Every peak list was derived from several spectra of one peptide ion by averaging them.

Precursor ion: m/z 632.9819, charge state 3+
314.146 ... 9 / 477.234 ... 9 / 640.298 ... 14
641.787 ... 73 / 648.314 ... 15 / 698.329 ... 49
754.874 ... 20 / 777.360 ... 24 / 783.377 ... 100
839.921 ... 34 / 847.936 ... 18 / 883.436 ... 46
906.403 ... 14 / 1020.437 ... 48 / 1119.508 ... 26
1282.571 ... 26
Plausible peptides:
1. MSIGLIYVNEHYSGWK [0.99]
Modified residues: none
Chemical formula: C88H129N21O24S
Share of listed intensity explained: 94%
Fragment matches: 783.377 y13^2 | 641.787 y10^2 | 698.329 y11^2 | 1020.437 y8 | 883.436 y15^2 | 839.921 y14^2 | 1282.571 y10 | 1119.508 y9 | 777.360 y6 | 754.874 y12^2 | 640.298 y5 | 906.403 y7 | 314.146 b3-18 | 477.234 y4

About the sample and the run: Sample source (organism): Zea mays. How were the ions fragmented? By CID.